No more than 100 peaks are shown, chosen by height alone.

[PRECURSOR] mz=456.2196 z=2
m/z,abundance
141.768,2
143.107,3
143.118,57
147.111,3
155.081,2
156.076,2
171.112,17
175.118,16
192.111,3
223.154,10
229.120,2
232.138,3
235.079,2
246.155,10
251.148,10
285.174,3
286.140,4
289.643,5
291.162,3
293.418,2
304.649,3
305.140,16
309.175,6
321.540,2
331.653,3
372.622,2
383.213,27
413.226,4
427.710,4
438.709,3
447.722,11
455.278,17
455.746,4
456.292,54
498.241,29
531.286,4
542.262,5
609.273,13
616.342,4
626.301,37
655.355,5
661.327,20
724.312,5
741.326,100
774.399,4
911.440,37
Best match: GLDQDHAR
ID confidence: confident
Elemental formula: C36H58N14O14
Monoisotopic mass: 910.4257 Da
Share of listed intensity explained: 59%
Taxon: Homo sapiens
Precursor neutral mass: 910.425 Da
Marked peaks: a2 (143.118) | b2 (171.112) | y1 (175.118) | int(LD) (229.120) | y2 (246.155) | b3 (286.140) | y5-H2O++ (304.649) | y5-NH3++ (305.140) | y3 (383.213) | y7++ (427.710) | y4 (498.241) | y5-NH3 (609.273) | y5 (626.301) | y6-NH3 (724.312) | y6 (741.326)

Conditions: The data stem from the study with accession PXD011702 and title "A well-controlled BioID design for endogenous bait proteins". Species of origin: Homo sapiens. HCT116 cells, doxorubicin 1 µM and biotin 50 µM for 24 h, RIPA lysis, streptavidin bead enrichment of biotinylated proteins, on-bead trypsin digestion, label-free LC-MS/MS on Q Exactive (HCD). Experimental condition: strain: HCT116; material: cells; treatment: doxorubicin and biotin; dose: doxorubicin 1 µM; biotin 50 µM; time: 24 h; medium: McCoy's 5A with dialyzed FBS; extract: streptavidin enrichment of biotinylated proteins. The sample was digested using trypsin. The experiment used Q Exactive as its mass spectrometer. Peaks come from MaxQuant's processed lists, in which most multiply charged fragments are given as 1+.